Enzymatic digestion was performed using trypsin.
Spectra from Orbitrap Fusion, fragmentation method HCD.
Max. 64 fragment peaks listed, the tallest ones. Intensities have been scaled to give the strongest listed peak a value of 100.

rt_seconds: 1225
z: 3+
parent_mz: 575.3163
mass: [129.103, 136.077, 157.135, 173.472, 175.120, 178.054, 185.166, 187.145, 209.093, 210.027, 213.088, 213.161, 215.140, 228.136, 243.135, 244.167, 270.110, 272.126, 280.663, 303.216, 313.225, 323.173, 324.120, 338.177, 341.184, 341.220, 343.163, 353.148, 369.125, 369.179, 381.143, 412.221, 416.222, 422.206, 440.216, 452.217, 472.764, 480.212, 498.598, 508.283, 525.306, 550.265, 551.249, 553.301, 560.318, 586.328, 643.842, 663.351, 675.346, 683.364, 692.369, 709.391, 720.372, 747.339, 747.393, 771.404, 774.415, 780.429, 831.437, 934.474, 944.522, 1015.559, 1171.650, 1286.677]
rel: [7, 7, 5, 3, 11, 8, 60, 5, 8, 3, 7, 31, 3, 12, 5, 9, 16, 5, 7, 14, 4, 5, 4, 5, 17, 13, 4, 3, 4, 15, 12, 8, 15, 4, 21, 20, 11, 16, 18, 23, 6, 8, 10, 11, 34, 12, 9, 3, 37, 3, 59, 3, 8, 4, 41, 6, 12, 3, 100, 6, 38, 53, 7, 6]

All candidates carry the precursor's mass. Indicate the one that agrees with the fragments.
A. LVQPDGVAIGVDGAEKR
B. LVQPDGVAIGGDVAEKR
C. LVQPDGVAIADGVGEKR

A = LVQPDGVAIGVDGAEKR.

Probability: 99%
Fragment matches:
  175.120 y1
  185.166 a2
  213.088 internal-PD
  213.161 b2
  228.136 internal-VQ
  270.110 internal-PDG
  272.126 internal-DGV
  280.663 y5^2
  303.216 y2
  313.225 a3
  338.177 y6^2
  341.220 b3
  343.163 internal-DGVA
  369.179 internal-PDGV
  416.222 y8^2
  440.216 internal-VQPD
  472.764 y9^2
  508.283 y10^2
  525.306 a5
  553.301 b5
  560.318 y5
  586.328 y12^2
  643.842 y13^2
  675.346 y6
  683.364 y14-H2O^2
  692.369 y14^2
  709.391 b7
  747.393 y15-H2O^2
  774.415 y7
  780.429 b8
  831.437 y8
  944.522 y9
  1015.559 y10
  1171.650 y12
  1286.677 y13